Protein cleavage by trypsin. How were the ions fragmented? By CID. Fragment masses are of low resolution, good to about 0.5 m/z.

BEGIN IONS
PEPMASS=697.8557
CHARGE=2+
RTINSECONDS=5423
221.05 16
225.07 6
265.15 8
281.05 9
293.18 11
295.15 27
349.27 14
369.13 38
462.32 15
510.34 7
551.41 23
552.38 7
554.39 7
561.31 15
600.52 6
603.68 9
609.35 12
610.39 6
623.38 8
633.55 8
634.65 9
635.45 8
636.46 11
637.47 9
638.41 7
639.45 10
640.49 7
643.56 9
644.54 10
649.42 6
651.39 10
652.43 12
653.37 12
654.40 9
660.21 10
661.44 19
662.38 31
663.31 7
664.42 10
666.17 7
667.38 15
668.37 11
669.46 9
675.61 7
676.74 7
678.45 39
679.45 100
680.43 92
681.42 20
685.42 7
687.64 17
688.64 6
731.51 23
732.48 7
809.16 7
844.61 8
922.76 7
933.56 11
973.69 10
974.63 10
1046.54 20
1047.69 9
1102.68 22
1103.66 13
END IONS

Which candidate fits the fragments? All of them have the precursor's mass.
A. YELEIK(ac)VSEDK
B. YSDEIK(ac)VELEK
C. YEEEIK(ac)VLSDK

C.

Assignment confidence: 90%
Ion assignments:
265.15	a2
293.18	b2
349.27	y3
462.32	y4
551.41	b4
552.38	b4 isotope
561.31	y5
664.42	b5
731.51	y6
732.48	y6 isotope
844.61	y7
933.56	b7
973.69	y8
1046.54	b8
1047.69	b8 isotope
1102.68	y9
1103.66	y9 isotope